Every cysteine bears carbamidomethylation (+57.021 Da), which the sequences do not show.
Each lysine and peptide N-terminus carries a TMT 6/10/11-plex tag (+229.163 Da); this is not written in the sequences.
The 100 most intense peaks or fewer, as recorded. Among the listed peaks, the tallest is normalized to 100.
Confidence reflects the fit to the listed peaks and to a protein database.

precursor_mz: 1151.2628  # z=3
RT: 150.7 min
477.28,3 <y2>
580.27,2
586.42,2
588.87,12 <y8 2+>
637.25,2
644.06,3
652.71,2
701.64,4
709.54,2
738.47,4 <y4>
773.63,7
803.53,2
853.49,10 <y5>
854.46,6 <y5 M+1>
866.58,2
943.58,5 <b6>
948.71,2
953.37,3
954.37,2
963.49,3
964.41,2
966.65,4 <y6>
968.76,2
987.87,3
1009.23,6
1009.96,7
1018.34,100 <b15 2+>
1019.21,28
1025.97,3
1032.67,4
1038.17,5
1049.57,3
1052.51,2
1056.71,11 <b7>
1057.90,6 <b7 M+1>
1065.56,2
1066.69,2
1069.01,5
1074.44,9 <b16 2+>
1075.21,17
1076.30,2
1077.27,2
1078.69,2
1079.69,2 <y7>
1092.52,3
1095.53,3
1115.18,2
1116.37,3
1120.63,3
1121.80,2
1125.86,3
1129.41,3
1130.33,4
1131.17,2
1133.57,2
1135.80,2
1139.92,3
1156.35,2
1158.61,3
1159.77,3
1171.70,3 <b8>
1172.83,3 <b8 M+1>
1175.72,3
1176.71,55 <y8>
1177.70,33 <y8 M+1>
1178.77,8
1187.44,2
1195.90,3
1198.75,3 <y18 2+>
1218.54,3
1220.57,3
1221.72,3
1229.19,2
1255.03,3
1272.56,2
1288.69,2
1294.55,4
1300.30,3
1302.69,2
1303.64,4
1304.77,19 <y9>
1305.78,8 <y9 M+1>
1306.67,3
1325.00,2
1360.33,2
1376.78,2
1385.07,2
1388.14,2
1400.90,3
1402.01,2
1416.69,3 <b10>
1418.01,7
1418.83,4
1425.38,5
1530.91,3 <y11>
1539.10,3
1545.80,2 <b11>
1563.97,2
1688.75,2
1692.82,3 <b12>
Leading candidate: LLEETQLDMNEFDNLLQPIIDTCTK
Probability: 0.99
Modified residues: only the fixed ones
Molecular formula: C145[13C]8H249N33[15N]2O50S2
Matched intensity: 54%
Bond coverage: 15 of 24
Protein: Calcium homeostasis endoplasmic reticulum protein (CHERP, Q8IWX8)
Residues: 146-170
Organism: Homo sapiens
Precursor neutral mass: 3450.767 Da

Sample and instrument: Sample from Homo sapiens. The protein sample was treated with trypsin for digestion. Run on Orbitrap Fusion, fragmented with CID. Fragment m/z values are accurate only to about 0.5.